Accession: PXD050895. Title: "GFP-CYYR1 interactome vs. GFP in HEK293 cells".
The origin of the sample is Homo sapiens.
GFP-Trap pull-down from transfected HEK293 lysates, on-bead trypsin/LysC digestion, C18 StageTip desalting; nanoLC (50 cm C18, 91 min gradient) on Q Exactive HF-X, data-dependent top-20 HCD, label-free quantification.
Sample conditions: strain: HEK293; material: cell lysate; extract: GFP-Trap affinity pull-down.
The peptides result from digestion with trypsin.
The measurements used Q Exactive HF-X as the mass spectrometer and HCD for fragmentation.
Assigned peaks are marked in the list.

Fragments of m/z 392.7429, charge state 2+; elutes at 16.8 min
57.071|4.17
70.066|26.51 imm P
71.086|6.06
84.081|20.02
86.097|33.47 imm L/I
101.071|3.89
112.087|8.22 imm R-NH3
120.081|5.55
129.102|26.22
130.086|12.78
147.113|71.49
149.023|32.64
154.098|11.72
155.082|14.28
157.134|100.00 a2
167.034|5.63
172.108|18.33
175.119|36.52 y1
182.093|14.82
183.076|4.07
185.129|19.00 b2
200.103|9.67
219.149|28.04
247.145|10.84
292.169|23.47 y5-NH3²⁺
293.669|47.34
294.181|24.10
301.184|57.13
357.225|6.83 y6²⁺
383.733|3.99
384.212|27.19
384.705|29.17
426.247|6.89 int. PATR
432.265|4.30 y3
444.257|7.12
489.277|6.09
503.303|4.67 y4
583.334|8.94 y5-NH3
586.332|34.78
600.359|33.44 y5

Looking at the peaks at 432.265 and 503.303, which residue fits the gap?
Observed difference: 71.038. Matching residue: alanine (A). Residue mass: 71.037.

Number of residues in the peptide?
Number of residues: 7.

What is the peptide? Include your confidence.
AIPATRR (95%)